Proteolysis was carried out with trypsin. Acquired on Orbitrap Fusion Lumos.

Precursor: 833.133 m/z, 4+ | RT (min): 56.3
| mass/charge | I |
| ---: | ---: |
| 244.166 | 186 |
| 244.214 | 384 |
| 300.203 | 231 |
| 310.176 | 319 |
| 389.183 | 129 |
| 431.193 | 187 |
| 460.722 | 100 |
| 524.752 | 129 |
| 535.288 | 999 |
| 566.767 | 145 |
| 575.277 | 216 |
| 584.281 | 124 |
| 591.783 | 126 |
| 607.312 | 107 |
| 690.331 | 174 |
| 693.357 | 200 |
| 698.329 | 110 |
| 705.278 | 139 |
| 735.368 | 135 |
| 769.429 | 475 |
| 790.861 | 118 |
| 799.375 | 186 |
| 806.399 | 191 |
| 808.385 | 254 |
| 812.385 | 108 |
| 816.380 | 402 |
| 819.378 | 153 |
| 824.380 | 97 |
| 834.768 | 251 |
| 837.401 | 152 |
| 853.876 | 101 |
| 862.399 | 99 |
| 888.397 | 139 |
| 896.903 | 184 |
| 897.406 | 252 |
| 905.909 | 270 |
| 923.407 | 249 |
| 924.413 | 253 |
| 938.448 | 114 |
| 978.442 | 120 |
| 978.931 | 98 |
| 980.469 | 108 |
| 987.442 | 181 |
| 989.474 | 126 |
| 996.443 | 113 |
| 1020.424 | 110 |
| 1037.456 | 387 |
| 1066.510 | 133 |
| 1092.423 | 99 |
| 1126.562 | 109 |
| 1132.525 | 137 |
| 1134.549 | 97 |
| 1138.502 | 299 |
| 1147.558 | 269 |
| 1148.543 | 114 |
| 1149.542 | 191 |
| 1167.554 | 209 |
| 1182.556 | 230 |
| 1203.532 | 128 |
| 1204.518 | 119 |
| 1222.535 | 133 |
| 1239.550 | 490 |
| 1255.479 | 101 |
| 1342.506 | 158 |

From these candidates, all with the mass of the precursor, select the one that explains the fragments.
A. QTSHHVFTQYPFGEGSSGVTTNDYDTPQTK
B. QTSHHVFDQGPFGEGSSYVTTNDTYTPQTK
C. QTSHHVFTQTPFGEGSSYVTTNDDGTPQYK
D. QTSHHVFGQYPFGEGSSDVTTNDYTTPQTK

QTSHHVFTQTPFGEGSSYVTTNDDGTPQYK, listed as C. For the b and y ions, the match counts are 6 for A, 2 for B, 16 for C and 2 for D.

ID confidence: 0.98
Explained peaks:
mz,ion
535.288,y4
1239.550,y11
1037.456,y9
310.176,y2
1138.502,y10
905.909,b17-H2O²⁺
808.385,y7
924.413,y8+i
923.407,y8
575.277,b10-H2O²⁺
1167.554,b10
693.357,y6
1149.542,b10-H2O
431.193,int PFGE
799.375,b14²⁺
987.442,b18-H2O²⁺
690.331,b6
837.401,b7
1066.510,b9
524.752,b9-H2O²⁺
389.183,int PQY
584.281,b10²⁺
790.861,b14-NH3²⁺
938.448,b8
996.443,b18²⁺
1020.424,y9-NH3
460.722,b8-H2O²⁺
862.399,b16-H2O²⁺